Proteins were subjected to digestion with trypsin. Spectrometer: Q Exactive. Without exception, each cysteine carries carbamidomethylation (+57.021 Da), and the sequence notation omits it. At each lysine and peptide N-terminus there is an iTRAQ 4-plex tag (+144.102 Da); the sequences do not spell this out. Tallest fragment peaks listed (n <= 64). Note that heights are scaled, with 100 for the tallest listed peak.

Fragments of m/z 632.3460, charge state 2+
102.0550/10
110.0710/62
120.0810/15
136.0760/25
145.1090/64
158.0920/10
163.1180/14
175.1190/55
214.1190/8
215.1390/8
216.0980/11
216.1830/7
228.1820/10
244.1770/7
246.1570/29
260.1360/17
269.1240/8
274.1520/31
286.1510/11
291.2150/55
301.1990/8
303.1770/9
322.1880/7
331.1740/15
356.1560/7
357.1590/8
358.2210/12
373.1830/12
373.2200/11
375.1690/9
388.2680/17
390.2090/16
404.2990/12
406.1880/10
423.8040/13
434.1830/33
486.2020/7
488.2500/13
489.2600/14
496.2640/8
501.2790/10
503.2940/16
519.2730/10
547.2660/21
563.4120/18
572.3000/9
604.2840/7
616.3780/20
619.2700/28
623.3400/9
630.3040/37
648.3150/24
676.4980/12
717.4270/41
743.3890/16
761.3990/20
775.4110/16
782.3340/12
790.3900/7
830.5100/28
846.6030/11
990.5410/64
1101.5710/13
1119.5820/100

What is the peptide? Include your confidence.
ECLTLLSQR, secure, 99%

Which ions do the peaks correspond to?
y1 175.1190, y2 303.1770, y3 390.2090, y4 503.2940, y5 616.3780, y6 717.4270, y7 830.5100, y8 990.5410, b1 274.1520, b2 434.1830, b3 547.2660, b4 648.3150, b5 761.3990, y1-NH3 158.0920, y2-NH3 286.1510, y3-NH3 373.1830, b4-H2O 630.3040, b5-H2O 743.3890, a1 246.1570, a2 406.1880, a3 519.2730, parent-H2O^2 623.3400, int(LT) 215.1390, int(SQ) 216.0980, int(CLT-H2O) 357.1590, int(CLT) 375.1690, imm(E) 102.0550, tag ion 145.1090

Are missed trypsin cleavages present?
No.